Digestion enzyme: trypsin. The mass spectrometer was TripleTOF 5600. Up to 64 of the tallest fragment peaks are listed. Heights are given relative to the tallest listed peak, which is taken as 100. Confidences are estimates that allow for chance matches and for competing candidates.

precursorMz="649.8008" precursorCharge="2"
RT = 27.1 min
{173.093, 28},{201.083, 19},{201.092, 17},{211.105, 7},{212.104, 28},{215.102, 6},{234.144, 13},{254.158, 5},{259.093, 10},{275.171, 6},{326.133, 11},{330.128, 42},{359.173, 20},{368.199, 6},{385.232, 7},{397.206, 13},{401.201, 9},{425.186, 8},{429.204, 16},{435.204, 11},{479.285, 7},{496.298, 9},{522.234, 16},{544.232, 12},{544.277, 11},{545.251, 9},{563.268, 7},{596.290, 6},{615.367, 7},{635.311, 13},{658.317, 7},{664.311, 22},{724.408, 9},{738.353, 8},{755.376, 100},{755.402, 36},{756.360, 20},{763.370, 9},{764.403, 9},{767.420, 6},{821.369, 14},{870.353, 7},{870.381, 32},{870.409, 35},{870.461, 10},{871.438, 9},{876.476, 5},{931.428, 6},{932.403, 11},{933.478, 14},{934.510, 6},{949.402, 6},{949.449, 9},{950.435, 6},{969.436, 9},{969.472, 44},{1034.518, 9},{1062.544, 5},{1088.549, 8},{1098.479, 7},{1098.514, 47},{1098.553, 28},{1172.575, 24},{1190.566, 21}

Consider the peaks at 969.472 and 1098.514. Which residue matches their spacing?
That is a gap of 129.042, so it matches glutamate (E) (residue mass 129.043).

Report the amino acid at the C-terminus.
Lysine, K.

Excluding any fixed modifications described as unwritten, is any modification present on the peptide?
The answer is no.

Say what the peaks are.
y2 234.144
y3 397.206
y4 544.277
y5 658.317
y6 755.376
y7 870.409
y8 969.472
y9 1098.514
b3 330.128
b4 429.204
b5 544.232
y6-NH3 738.353
a2 173.093
a4 401.201
int PNF 359.173
int NFY 425.186
int PNFY 522.234

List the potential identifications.
AEEVDPNFYSK
Estimated probability: 99%

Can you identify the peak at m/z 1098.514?
What appears at m/z 1098.514 is y9, namely the last 9 residues (EVDPNFYSK), charge 1+.

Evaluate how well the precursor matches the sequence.
With a calculated m/z of 649.7986, the error comes to +3.4 ppm.

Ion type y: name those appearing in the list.
y2, y3, y4, y5, y6, y7, y8 and y9.

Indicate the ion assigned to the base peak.
The signal at m/z 755.376 corresponds to y6, namely the last 6 residues (PNFYSK), charge 1+.